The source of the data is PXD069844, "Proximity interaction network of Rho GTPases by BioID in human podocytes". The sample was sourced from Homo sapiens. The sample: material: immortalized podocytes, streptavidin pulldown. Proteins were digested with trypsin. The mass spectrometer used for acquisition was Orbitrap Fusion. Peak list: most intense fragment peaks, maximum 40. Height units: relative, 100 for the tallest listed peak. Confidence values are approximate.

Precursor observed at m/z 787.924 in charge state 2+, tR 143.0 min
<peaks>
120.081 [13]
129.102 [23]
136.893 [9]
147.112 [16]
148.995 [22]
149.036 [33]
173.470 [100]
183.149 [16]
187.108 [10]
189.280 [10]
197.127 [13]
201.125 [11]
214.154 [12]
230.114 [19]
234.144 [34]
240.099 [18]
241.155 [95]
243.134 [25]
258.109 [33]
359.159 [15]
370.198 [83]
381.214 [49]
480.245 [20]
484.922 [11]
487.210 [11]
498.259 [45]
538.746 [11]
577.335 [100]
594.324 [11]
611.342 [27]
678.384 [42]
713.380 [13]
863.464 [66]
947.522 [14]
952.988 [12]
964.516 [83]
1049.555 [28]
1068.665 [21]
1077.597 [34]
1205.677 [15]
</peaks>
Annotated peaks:
mz,ion
147.112,y1 +K
234.144,y2 +S
381.214,y3 +F
577.335,y5 +PV
678.384,y6 +T
863.464,y8 +GQ
964.516,y9 +T
1077.597,y10 +L
241.155,b2 +(fo)-VL
370.198,b3 +E
498.259,b4 +Q
611.342,b5 +L
129.102,y1-H2O
480.245,b4-H2O
197.127,int. PV
230.114,int. QT
240.099,int. EQ-H2O
243.134,int. LE
258.109,int. EQ
120.081,immonium F
Candidate sequences:
1. (fo)-VLEQLTGQTPVFSK - 0.85
Elemental formula: C71H115N17O23 | Explained intensity: 69% | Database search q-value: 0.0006 | Protein: Large ribosomal subunit protein uL5 (RPL11, P62913) | Location: 39-52 | Protein's organism: Homo sapiens | Observed mass: 1573.833 Da